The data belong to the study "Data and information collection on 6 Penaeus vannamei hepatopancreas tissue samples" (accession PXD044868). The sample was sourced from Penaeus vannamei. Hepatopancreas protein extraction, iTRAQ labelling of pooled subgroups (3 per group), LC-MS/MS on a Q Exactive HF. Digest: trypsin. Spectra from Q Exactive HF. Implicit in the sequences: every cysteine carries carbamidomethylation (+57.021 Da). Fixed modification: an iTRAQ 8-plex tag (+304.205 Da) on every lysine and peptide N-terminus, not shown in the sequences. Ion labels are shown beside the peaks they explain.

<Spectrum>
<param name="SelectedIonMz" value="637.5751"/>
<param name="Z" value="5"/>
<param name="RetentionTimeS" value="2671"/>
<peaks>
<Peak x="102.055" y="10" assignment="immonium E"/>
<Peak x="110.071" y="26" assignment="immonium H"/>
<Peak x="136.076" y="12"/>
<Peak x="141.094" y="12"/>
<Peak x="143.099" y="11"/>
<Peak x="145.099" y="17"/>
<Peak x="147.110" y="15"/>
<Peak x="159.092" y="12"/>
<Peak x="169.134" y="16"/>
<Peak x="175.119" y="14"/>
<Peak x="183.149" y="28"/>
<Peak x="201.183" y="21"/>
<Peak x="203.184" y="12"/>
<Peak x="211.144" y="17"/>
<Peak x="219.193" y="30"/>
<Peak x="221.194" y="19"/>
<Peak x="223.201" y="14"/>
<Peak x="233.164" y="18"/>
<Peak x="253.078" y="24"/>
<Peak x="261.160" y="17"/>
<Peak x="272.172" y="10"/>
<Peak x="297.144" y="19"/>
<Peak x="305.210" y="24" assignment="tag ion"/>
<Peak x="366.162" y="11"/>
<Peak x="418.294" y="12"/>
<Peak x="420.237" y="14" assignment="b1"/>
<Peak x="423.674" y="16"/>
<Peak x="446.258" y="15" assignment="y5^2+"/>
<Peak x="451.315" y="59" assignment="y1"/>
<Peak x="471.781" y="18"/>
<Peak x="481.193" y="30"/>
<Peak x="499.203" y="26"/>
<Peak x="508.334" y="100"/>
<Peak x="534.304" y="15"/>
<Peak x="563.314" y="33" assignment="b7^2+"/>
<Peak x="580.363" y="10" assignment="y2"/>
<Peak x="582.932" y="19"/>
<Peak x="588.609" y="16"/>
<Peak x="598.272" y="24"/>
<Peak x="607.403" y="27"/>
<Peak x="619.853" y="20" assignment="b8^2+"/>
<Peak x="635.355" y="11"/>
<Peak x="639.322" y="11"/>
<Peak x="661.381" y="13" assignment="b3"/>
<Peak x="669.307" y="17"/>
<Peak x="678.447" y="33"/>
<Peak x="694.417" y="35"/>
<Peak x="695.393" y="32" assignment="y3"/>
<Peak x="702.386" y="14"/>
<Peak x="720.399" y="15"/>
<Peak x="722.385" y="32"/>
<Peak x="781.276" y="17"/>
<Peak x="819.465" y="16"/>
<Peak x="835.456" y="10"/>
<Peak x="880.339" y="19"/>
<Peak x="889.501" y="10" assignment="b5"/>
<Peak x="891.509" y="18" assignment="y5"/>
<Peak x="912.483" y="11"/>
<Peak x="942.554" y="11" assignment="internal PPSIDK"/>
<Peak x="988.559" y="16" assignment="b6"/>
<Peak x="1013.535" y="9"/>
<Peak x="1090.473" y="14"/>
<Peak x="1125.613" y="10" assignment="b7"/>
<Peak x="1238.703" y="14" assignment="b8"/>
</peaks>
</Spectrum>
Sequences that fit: {"DIQVEVHIPPSIDKLPVDEK": 0.99}
Elemental formula: C123[13C]21H239N34[15N]3O42; Monoisotopic mass: 3182.8319 Da; Bonds covered: 10 of 19; From protein: Fasciclin-2 (C7M84_001105, A0A3R7QIP8); Protein positions: 203-222; Organism: Penaeus vannamei